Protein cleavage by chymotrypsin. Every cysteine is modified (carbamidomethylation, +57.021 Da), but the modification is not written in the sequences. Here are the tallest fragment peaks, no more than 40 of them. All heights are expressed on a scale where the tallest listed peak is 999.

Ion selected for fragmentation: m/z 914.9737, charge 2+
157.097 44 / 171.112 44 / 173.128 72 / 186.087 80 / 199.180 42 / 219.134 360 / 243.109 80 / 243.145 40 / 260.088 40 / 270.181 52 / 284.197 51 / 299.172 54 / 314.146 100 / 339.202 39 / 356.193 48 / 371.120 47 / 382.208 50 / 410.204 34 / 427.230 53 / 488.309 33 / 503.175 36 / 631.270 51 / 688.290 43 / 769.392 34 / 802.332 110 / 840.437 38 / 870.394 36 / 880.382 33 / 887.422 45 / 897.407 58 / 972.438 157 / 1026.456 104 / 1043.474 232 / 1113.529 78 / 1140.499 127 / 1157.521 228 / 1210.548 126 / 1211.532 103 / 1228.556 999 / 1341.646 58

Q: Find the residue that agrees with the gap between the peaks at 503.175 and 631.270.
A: It works out to 128.095, which fits lysine (K) (residue mass 128.095).

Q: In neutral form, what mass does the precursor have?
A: A neutral mass of 1827.933 Da follows from (m/z − 1.00728) × 2.

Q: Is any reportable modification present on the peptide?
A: The answer is no.

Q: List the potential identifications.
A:
1) DGSENKGNLGANAILGVSL (confidence 99%)

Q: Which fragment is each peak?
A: 157.10: internal GV; 171.11: internal LG; 186.09: internal AN; 219.13: y2; 243.11: internal GAN; 243.15: internal NK; 260.09: b3; 270.18: internal LGV; 284.20: internal ILG; 299.17: internal NAI; 314.15: internal GANA; 356.19: internal NLGA; 371.12: b4-H2O; 488.31: y5; 503.18: b5; 631.27: b6; 688.29: b7; 802.33: b8; 897.41: b9-H2O; 972.44: b10; 1026.46: b11-NH3; 1043.47: b11; 1140.50: b12-NH3; 1157.52: b12; 1210.55: b13-H2O; 1211.53: b13-NH3; 1228.56: b13; 1341.65: b14

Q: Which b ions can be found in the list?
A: b3, b5, b6, b7, b8, b10, b11, b12, b13 and b14.